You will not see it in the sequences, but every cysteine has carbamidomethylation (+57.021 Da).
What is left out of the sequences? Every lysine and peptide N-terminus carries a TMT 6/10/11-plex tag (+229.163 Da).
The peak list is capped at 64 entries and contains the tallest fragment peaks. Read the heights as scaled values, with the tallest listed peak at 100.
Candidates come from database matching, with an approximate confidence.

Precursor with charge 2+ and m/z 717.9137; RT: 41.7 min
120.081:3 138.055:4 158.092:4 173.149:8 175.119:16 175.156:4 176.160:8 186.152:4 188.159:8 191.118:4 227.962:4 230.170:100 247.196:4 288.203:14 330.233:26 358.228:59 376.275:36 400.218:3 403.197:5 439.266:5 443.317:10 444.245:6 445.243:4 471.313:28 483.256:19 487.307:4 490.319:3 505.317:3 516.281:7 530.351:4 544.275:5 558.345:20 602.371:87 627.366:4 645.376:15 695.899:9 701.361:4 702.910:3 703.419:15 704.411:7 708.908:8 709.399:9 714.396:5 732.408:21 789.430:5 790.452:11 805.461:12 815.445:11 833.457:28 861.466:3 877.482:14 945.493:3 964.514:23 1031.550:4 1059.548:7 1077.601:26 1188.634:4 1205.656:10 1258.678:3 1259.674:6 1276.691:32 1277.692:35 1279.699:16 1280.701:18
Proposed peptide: QLSSSTPEK - 99%
Theoretical neutral mass: 1433.8132 Da; Mass error: -0.2 ppm; Share of listed intensity explained: 67%; Bond coverage: 8 of 8; Protein: Protein purity of essence (poe, Q9VLT5); Species: Drosophila melanogaster; Precursor neutral mass: 1433.813 Da; Stretches of unproven order: none
What each peak is: {"230.17": "whole tag", "330.23": "a1", "358.23": "b1", "376.28": "y1", "443.32": "a2", "471.31": "b2", "487.31": "y2-H2O", "505.32": "y2", "530.35": "a3", "558.35": "b3", "602.37": "y3", "627.37": "b4-H2O", "645.38": "b4", "703.42": "y4", "704.41": "a5", "708.91": "parent-H2O 2+", "709.40": "parent-NH3 2+", "714.40": "b5-H2O", "732.41": "b5", "790.45": "y5", "805.46": "a6", "815.45": "b6-H2O", "833.46": "b6", "877.48": "y6", "964.51": "y7", "1031.55": "a8", "1059.55": "b8", "1077.60": "y8"}

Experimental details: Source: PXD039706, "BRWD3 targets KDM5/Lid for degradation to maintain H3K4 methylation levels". The biological material was derived from Drosophila melanogaster. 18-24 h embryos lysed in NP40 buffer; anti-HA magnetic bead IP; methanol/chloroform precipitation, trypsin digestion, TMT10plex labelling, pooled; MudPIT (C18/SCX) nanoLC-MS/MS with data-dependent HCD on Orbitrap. Digestion of the proteins employed trypsin. Data were collected with HCD fragmentation on Orbitrap Fusion.